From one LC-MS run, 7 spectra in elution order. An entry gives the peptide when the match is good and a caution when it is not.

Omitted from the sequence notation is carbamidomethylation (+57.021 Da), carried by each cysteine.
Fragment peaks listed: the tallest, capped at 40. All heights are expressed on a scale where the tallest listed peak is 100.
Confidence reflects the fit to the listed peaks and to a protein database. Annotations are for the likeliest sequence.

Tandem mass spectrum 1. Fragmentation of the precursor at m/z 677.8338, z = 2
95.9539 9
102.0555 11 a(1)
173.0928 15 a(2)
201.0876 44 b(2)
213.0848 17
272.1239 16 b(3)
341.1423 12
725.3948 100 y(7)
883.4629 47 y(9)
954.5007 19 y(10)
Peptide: EAAEASAPAPEGVR
Confidence: 90%
Mods: none
Chemical formula: C56H91N17O22
Precursor error: +0.4 ppm
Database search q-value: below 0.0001
Order not fixed by the main ion series: E1-A2, S6-A7, P8-R14

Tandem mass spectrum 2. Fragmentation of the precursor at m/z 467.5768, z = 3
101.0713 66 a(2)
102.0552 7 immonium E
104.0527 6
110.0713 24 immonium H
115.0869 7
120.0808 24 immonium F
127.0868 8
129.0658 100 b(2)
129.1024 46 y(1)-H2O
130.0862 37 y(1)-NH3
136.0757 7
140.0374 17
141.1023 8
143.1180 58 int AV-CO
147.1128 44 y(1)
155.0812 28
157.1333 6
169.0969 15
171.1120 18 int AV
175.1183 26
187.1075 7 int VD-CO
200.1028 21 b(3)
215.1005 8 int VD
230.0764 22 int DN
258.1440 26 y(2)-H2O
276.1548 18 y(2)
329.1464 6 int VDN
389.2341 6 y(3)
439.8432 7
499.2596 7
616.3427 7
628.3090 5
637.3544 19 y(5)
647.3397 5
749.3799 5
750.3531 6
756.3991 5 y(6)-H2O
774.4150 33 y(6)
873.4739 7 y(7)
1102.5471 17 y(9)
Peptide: AGAVDNVHTFIEK
Confidence: 99%
Mods: none
Chemical formula: C62H97N17O20
Precursor error: -0.7 ppm
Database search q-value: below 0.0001
Order not fixed by the main ion series: A1-G2, D5-N6, T9-F10

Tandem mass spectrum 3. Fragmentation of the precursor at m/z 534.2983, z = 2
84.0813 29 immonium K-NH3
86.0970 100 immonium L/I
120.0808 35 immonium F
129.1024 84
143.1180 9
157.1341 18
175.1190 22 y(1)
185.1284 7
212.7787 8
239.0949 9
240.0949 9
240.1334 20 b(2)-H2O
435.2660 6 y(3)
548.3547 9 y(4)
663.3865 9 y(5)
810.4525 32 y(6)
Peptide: EKFDLFLR
Confidence: 65%
Competing matches: EKFDIFLR, probability 30%

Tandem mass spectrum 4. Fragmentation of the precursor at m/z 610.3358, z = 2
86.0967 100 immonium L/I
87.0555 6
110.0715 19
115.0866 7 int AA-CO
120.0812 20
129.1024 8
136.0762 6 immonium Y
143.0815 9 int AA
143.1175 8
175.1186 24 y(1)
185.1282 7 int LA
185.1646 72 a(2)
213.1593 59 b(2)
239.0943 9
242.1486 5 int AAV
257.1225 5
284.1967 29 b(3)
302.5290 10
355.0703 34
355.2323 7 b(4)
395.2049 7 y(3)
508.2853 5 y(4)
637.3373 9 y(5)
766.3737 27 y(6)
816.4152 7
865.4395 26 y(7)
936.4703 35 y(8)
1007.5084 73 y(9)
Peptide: VLAAVEELGYR
Confidence: 99%
Mods: none
Chemical formula: C55H90N14O17
Precursor error: -3.1 ppm
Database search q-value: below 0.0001
Order not fixed by the main ion series: V1-L2, G9-Y10

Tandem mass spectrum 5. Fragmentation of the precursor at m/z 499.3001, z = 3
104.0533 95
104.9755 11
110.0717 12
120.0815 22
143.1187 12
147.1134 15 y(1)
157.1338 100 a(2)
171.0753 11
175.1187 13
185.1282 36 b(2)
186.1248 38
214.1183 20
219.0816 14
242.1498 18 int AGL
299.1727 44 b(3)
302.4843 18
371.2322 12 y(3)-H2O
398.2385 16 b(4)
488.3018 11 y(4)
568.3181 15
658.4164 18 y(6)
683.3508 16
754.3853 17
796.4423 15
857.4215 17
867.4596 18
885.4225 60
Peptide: ALNVLQQAGLVELK
Confidence: 90%
Mods: none
Chemical formula: C67H118N18O20
Precursor error: +1.0 ppm
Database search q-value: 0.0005
Order not fixed by the main ion series: A1-L2, L5-A8, G9-L10, V11-L13

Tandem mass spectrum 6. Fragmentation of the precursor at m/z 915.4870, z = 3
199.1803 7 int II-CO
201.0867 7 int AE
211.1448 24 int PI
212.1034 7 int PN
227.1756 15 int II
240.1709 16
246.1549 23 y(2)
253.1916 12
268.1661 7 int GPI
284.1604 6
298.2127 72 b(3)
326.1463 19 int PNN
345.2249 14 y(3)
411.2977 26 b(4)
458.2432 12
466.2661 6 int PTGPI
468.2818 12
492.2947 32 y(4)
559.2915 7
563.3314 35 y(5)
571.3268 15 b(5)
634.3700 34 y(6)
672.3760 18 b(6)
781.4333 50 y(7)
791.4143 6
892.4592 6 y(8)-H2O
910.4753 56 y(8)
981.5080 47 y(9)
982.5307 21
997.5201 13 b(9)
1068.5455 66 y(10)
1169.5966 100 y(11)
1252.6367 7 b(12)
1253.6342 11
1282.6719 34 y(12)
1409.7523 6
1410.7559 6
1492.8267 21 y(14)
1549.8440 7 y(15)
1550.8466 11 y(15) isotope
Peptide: AIILCTPNNPTGPIITSAEFAAFVAR
Confidence: 99%
Mods: only the fixed ones
Chemical formula: C124H198N32O36S
Precursor error: +0.9 ppm
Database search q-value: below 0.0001
Order not fixed by the main ion series: A1-I3, P7-N9, P10-T11, P13-I14, A25-R26

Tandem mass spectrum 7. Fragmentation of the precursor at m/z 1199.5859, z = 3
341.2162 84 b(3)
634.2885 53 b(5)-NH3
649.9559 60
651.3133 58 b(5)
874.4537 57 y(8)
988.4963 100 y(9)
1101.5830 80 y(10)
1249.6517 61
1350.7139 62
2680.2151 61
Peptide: QLVYM[Oxidation]PTDTYLNEGIQTYTTFLNDLADALEK
Confidence: 45%
Competing matches: QIVYM[Oxidation]PTDTYLNEGIQTYTTFLNDLADALEK, probability 15%

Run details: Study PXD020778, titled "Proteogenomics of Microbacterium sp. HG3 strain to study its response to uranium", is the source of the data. Organism of origin: Microbacterium sp. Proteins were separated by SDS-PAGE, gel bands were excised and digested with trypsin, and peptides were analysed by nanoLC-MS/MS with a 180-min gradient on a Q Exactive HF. Sample details: strain: HG3. Enzymatic digestion was performed using trypsin. The mass spectrometer was Q Exactive HF.